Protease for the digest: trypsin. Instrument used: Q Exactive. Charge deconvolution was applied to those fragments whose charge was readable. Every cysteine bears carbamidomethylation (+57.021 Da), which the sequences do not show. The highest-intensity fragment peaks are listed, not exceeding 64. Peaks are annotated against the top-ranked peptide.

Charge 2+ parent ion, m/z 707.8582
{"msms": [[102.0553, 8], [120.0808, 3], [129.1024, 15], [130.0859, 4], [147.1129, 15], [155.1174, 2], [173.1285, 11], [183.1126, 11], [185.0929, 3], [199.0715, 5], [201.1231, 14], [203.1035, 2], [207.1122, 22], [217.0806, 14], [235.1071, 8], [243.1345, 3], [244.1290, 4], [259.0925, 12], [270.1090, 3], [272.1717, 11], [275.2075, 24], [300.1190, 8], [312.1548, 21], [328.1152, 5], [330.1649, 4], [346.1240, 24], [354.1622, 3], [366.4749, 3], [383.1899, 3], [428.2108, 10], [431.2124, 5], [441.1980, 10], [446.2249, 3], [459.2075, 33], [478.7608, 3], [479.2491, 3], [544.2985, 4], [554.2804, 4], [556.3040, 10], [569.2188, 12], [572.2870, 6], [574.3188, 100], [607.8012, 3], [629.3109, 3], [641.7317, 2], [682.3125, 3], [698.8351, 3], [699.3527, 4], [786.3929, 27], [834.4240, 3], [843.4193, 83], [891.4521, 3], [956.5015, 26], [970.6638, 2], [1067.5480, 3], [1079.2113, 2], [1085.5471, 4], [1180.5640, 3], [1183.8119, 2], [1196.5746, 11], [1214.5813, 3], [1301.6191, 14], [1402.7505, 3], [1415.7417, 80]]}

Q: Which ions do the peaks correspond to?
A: 147.1129 [y(1)], 275.2075 [y(2)], 574.3188 [y(5)], 786.3929 [y(7)], 843.4193 [y(8)], 956.5015 [y(9)], 478.7608 [y(9)^2+], 1085.5471 [y(10)], 1214.5813 [y(11)], 607.8012 [y(11)^2+], 1301.6191 [y(12)], 201.1231 [b(2)], 330.1649 [b(3)], 459.2075 [b(4)], 572.2870 [b(5)], 629.3109 [b(6)], 129.1024 [y(1)-18], 130.0859 [y(1)-17], 556.3040 [y(5)-18], 1196.5746 [y(11)-18], 183.1126 [b(2)-18], 312.1548 [b(3)-18], 441.1980 [b(4)-18], 554.2804 [b(5)-18], 173.1285 [a(2)], 431.2124 [a(4)], 544.2985 [a(5)], 185.0929 [internal-PS], 199.0715 [internal-SE-18], 217.0806 [internal-SE], 243.1345 [internal-EL], 244.1290 [internal-DK], 259.0925 [internal-EE], 270.1090 [internal-GPD], 300.1190 [internal-DPS], 328.1152 [internal-SEE-18], 346.1240 [internal-SEE], 383.1899 [internal-LGPD], 428.2108 [internal-PSDK], 102.0553 [imm(E)]

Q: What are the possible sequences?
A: LSEELGPDPSDKK - very strong